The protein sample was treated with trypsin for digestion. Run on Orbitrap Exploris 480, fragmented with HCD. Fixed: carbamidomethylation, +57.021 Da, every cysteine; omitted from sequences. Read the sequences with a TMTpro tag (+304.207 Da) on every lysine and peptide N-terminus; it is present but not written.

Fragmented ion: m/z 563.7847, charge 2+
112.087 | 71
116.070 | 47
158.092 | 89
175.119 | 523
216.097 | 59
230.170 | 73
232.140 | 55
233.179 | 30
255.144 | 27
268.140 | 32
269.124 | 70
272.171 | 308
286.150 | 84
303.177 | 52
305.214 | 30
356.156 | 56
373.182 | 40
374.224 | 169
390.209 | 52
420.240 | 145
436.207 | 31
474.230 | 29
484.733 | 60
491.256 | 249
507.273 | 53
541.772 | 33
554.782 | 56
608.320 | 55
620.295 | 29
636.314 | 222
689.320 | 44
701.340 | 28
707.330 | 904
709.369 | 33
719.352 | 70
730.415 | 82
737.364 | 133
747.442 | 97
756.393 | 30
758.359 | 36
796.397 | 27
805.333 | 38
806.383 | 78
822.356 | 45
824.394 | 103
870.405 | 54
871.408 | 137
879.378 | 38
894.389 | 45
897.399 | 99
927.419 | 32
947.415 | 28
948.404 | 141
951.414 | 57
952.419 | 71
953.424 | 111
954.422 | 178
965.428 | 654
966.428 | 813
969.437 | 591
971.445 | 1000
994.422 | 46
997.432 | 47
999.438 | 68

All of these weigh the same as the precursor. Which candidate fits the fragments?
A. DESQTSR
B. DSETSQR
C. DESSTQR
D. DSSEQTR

The peptide is DSETSQR (B).

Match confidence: 99%
Marked peaks: 707.330 is y6, 175.119 is y1, 491.256 is y4, 636.314 is b3, 420.240 is b1, 737.364 is b4, 824.394 is b5, 158.092 is y1-NH3, 286.150 is y2-NH3, 806.383 is b5-H2O, 112.087 is immonium R-NH3, 719.352 is b4-H2O, 554.782 is p-H2O(2+), 608.320 is a3, 507.273 is b2, 390.209 is y3, 303.177 is y2, 689.320 is y6-H2O, 373.182 is y3-NH3, 709.369 is a4, 305.214 is tag ion, 620.295 is y5, 474.230 is y4-NH3, 796.397 is a5